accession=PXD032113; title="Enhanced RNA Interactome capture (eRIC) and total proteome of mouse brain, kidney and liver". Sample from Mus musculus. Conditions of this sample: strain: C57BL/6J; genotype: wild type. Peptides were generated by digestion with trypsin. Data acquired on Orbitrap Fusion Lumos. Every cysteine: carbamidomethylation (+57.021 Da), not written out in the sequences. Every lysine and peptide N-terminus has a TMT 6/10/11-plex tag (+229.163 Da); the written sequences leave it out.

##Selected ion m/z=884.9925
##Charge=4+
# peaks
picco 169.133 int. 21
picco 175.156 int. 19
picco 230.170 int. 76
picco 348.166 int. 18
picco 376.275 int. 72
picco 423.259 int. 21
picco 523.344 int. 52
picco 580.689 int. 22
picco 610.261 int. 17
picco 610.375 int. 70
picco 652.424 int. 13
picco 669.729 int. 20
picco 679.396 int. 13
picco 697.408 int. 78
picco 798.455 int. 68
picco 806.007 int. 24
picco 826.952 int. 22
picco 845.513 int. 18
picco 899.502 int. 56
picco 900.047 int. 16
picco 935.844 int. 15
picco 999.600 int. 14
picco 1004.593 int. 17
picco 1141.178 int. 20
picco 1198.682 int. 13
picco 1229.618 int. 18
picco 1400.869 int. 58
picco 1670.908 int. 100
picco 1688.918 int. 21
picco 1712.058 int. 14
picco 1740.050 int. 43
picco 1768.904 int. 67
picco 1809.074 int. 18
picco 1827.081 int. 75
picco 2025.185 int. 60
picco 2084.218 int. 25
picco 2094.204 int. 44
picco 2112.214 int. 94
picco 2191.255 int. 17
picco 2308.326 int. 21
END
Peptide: EKEPTKPLESPTSPVSNETTSSFK
How sure: very high
Close rivals: none close
Calculated monoisotopic mass: 3535.9433 Da; Explained intensity: 72%; Cleavages seen: 14 of 23; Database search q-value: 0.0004; Source protein: A-kinase anchor protein 12 (Akap12, Q9WTQ5); Location: 261-284; Species: Mus musculus; Order not fixed by the main ion series: E1-E3, P4-K6, P7-L8, P11-T12, P14-V15, S16-E18
Marked peaks:
- 230.17: tag ion
- 376.28: y(1)
- 423.26: b(3)^2+
- 523.34: y(2)
- 580.69: b(9)^3+
- 610.38: y(3)
- 679.40: y(4)-H2O
- 697.41: y(4)
- 798.46: y(5)
- 806.01: b(8)^2+
- 845.51: b(3)
- 899.50: y(6)
- 1229.62: y(9)
- 1400.87: b(6)
- 1712.06: a(9)
- 1740.05: b(9)
- 1809.07: b(10)-H2O
- 1827.08: b(10)
- 2025.19: b(12)
- 2084.22: a(13)
- 2094.20: b(13)-H2O
- 2112.21: b(13)
- 2191.26: b(14)-H2O
- 2308.33: b(15)